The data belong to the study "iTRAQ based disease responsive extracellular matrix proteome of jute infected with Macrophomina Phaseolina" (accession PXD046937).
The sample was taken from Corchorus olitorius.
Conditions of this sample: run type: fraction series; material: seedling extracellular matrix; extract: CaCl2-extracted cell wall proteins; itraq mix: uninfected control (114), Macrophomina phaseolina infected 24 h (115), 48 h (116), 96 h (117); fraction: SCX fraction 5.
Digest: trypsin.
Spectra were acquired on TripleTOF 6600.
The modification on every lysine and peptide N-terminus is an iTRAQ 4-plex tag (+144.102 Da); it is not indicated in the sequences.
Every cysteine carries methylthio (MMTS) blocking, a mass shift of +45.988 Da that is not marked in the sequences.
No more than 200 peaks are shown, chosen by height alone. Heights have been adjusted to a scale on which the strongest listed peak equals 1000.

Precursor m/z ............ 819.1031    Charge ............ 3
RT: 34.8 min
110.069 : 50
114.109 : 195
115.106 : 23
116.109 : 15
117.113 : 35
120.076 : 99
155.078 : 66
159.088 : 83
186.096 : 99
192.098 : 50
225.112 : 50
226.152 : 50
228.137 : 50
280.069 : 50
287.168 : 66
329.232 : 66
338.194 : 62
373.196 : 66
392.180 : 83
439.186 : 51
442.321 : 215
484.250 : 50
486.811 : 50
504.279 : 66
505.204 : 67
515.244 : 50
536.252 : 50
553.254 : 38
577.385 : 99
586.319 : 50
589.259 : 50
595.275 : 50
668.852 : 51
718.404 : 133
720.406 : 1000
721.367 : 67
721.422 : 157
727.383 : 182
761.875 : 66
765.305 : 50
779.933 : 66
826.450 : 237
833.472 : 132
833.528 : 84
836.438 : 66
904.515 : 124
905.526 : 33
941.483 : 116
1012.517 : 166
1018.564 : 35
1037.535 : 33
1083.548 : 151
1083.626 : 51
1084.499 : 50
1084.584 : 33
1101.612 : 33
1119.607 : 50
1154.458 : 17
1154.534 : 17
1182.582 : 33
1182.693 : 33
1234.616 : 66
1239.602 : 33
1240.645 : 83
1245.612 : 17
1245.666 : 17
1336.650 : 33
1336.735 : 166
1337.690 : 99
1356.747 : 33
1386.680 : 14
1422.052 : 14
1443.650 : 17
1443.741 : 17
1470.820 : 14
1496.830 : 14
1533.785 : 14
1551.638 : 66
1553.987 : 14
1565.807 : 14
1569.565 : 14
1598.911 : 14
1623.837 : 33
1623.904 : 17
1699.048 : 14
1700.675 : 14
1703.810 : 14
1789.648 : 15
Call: LALYDIANTPGVAADVSHINTR (99%)
Calculated mass: 2454.2989 Da; Precursor mass error: -4.6 ppm; Share of listed intensity explained: 58%; Bonds covered: 14 of 21; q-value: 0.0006; Source protein: malate dehydrogenase (COLO4_17607, A0A1R3JCA1); Protein positions: 475-496; Protein's organism: Corchorus olitorius; Order not shown by the fragments: L1-A2, Y4-D5, S17-R22
Peak annotations:
- imm(H), 110.069
- reporter ion, 114.109
- reporter ion, 115.106
- reporter ion, 116.109
- reporter ion, 117.113
- internal PG, 155.078
- internal IN, 228.137
- b2, 329.232
- y3-NH3, 373.196
- internal LYD, 392.180
- internal DVSH, 439.186
- b3, 442.321
- y13^2, 668.852
- b5, 720.406
- b5 iso1, 721.422
- y6, 727.383
- y7, 826.450
- b6, 833.472
- b7, 904.515
- b7 iso1, 905.526
- y8, 941.483
- y9, 1012.517
- b8, 1018.564
- y10, 1083.548
- b9-H2O, 1101.612
- b9, 1119.607
- y11, 1182.582
- y12, 1239.602
- y13, 1336.735
- b13, 1443.741
- b14-H2O, 1496.830
- y15-H2O, 1533.785